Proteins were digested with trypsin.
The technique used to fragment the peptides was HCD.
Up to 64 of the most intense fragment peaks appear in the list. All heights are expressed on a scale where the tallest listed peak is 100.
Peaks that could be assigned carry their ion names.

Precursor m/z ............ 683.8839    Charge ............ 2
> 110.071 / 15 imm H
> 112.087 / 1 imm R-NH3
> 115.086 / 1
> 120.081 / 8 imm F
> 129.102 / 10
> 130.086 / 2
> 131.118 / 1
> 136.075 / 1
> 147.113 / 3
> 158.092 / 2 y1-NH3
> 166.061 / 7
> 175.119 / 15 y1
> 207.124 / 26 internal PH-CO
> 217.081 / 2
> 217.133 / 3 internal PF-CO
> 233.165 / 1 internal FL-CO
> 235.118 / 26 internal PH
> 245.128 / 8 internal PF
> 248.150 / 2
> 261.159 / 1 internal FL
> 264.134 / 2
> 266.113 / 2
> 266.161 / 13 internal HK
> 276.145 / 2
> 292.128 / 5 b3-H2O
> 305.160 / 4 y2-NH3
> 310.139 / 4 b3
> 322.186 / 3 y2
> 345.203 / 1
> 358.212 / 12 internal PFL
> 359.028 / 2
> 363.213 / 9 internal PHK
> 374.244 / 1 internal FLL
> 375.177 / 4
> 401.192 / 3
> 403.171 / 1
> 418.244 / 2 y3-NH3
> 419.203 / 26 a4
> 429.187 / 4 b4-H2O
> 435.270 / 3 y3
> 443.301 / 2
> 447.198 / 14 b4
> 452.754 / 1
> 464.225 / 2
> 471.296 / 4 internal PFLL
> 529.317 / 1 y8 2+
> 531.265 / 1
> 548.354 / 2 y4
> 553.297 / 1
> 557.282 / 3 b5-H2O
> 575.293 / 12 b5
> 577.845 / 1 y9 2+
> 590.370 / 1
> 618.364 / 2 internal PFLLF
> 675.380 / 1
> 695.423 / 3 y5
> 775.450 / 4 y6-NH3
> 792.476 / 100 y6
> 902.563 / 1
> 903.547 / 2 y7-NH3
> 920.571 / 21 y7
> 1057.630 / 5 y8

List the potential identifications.
* (-17.03)-QTPHKPFLLFR, probability 0.99

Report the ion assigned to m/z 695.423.
The ion at m/z 695.423 is y5, corresponding to the last 5 residues (FLLFR), charge 1+.

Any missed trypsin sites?
The peptide contains none.